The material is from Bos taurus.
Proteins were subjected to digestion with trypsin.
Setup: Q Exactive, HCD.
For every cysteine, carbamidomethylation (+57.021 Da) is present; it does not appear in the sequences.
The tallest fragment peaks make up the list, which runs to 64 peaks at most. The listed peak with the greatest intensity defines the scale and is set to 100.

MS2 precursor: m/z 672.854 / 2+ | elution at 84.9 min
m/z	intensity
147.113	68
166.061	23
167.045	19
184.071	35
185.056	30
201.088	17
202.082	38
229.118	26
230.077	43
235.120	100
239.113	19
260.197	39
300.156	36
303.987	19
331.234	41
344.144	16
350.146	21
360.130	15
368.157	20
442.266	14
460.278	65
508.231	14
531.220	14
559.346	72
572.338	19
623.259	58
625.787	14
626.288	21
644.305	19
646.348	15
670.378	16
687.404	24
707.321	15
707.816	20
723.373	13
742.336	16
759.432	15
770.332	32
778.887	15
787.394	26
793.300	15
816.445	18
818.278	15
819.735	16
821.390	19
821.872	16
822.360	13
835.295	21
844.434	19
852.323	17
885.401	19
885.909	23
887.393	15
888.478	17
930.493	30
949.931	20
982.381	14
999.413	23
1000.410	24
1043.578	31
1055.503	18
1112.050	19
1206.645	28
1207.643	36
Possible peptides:
1. DDILEILDDRK [90%]
PTMs: none; Formula: C57H97N15O22; Share of listed intensity explained: 8%; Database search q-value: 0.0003; Taxon: Bos taurus
Peak annotations:
y1: 147.113
y7: 888.478
b3: 344.144
y5: 646.348
y6: 759.432